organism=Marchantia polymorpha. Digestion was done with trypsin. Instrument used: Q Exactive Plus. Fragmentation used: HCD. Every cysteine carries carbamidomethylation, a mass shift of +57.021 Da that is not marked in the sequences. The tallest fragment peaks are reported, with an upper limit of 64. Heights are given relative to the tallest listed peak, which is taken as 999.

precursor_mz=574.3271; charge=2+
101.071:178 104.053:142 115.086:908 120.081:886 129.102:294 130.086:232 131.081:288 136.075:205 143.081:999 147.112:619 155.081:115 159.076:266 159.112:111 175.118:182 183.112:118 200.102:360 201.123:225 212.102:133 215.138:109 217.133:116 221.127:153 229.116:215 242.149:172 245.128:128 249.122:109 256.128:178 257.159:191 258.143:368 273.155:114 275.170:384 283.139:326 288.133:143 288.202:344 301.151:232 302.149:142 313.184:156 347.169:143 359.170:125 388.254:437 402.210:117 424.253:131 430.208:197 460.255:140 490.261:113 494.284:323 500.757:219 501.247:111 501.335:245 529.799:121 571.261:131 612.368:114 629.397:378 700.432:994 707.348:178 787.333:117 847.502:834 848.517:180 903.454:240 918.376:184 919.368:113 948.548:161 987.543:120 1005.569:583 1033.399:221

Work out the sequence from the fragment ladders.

Since the precursor at m/z 574.3271 has charge 2+, its neutral mass is 1146.640 Da.

The y ions, taken from the C-terminus, build up from water plus a proton (19.018):
y1 147.112: +128.094 = K
y2 275.170: +128.058 = Q
y3 388.254: +113.084 = L/I
y4 501.335: +113.081 = L/I
y5 629.397: +128.062 = Q
y6 700.432: +71.035 = A
y7 847.502: +147.070 = F
y8 948.548: +101.046 = T
y9 1005.569: +57.021 = G
From the last y ion up to MH+: 142.08 = maybe A + A

b series read N-terminus first; origin at a proton (1.007):
b2 143.081: +142.074 = maybe A + A
b3 200.102: +57.021 = G
b4 301.151: +101.049 = T

Reading, N- to C-terminus: [142.074 Da]GTFAQLLQK (unresolved stretches are given as masses). I and L are not distinguished.

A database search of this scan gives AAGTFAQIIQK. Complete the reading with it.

AA weighs 142.074, for the gap of 142.074.
Its calculated mass is 1146.640 Da, and the precursor gives 1146.640.

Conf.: 99%
Marked peaks:
y1: 147.112
y2: 275.170
y3: 388.254
y4: 501.335
y5: 629.397
y6: 700.432
y7: 847.502
y7++: 424.253
y8: 948.548
y9: 1005.569
b2: 143.081
b3: 200.102
b4: 301.151
y1-H2O: 129.102
y1-NH3: 130.086
y2-H2O: 257.159
y2-NH3: 258.143
y5-NH3: 612.368
y9-H2O++: 494.284
y10-H2O++: 529.799
b4-H2O: 283.139
b5-H2O: 430.208
b6-H2O: 501.247
a2: 115.086
a4: 273.155
internal-GT-CO: 131.081
internal-GT: 159.076
internal-TF-CO: 221.127
internal-QI: 242.149
internal-TF: 249.122
internal-AQI: 313.184
internal-FAQ: 347.169
internal-FAQI: 460.255
imm Q: 101.071
imm F: 120.081